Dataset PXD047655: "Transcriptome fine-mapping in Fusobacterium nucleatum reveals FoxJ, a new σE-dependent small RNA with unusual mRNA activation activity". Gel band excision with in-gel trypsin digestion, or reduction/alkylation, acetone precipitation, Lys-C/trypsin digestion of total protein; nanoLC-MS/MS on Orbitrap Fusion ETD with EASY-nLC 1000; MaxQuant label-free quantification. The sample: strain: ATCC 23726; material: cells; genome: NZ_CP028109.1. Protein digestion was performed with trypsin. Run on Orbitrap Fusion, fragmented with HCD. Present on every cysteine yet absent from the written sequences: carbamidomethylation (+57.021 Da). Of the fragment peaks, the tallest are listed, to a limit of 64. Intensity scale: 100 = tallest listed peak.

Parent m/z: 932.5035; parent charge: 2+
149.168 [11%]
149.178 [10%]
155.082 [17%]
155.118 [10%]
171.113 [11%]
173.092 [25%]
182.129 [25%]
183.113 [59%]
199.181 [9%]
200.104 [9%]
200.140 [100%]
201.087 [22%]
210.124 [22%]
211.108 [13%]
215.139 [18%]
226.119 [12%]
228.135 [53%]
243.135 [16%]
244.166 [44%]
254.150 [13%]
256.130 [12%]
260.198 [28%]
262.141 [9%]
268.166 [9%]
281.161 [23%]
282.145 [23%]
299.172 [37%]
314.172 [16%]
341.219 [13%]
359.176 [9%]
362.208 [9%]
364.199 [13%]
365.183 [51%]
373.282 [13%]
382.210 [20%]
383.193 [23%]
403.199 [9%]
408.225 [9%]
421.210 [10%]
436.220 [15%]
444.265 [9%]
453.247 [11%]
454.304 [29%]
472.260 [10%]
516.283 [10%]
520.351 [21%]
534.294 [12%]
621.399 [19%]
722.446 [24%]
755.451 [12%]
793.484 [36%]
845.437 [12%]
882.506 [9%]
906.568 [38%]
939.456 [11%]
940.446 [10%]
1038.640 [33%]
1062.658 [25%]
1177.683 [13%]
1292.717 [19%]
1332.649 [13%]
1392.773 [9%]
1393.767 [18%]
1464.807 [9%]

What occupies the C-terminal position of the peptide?
That is lysine (K).

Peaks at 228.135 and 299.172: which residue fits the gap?
The difference is 71.037, which corresponds to alanine (A), residue mass 71.037.

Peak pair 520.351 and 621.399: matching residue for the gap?
The residue matching the gap of 101.048 is threonine (T), residue mass 101.048.

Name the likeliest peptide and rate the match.
QVATATN(+0.98)DGVIATTFILK
Assignment confidence: very high, 99%

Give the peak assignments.
int(AT-H2O) (155.08); int(VA) (171.11); int(AT) (173.09); a2 (200.14); b2-H2O (210.12); b2-NH3 (211.11); b2 (228.14); y2 (260.20); b3-H2O (281.16); b3-NH3 (282.15); b3 (299.17); int(GVIA) (341.22); int(TFI) (362.21); y3 (373.28); b4-H2O (382.21); b4-NH3 (383.19); int(ATTF) (421.21); b5-H2O (453.25); y4 (520.35); y5 (621.40); y6 (722.45); y7 (793.48); y8 (906.57); b10-H2O (940.45); y10 (1062.66); y11 (1177.68); y12 (1292.72); y13 (1393.77); y14 (1464.81)

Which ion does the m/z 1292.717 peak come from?
That peak, m/z 1292.717, is y12: the last 12 residues (NDGVIATTFILK), charge 1+.